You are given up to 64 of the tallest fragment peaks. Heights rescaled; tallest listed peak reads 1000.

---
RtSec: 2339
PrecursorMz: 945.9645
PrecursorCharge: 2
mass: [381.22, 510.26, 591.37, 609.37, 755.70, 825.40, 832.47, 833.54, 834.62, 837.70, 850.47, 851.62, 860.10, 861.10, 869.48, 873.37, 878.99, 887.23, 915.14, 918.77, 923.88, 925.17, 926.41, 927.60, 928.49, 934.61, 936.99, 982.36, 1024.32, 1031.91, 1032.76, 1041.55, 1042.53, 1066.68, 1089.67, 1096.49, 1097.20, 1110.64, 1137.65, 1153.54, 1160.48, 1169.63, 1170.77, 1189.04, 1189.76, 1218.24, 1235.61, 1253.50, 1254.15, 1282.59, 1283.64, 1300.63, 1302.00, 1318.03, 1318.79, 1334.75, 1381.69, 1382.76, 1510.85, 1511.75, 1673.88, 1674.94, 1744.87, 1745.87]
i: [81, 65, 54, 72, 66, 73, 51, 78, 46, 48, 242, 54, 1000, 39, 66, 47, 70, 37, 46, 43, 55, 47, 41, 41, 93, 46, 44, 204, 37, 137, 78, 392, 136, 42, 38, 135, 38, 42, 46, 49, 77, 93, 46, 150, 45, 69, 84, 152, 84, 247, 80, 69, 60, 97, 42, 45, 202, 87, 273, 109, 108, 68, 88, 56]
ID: GDVYRYATDQIVEYAK
Estimated probability: 99%
Modifications: none
Elemental formula: C85H127N21O28
Theoretical neutral mass: 1889.9159 Da
Precursor mass error: -0.8 ppm
Share of listed intensity explained: 60%
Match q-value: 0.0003
Source protein: Adenine phosphoribosyltransferase (apt, O34443)
Protein positions: 30-45
Protein's organism: Bacillus subtilis
Precursor neutral mass: 1889.914 Da
Order not fixed by the main ion series: G1-D2, V3-R5, T8-D9
Fragment assignments: 381.22 = y3 | 510.26 = y4 | 609.37 = y5 | 825.40 = b7 | 832.47 = y7-H2O | 833.54 = y7-NH3 | 834.62 = y7-NH3 13C | 850.47 = y7 | 851.62 = y7 13C | 860.10 = y14 2+ | 936.99 = prec-H2O 2+ | 1041.55 = b9 | 1042.53 = b9 13C | 1066.68 = y9 | 1137.65 = y10 | 1169.63 = b10 | 1170.77 = b10 13C | 1282.59 = b11 | 1300.63 = y11 | 1381.69 = b12 | 1382.76 = b12 13C | 1510.85 = b13 | 1511.75 = b13 13C | 1673.88 = b14 | 1674.94 = b14 13C | 1744.87 = b15 | 1745.87 = b15 13C

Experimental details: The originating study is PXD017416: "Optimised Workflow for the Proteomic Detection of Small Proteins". Sample source (organism): Bacillus subtilis subsp. subtilis str. 168. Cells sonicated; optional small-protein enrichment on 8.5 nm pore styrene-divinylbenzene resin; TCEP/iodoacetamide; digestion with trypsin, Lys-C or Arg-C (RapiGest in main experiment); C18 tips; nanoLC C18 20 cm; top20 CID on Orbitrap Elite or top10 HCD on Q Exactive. Sample details: strain: 168 trp+; material: cells (intracellular proteins); extract: Lys-C digest; method: LTQ Orbitrap Elite, CID. Protein digestion was performed with trypsin. These are CID spectra. The fragment scans are low resolution (about ±0.5 m/z).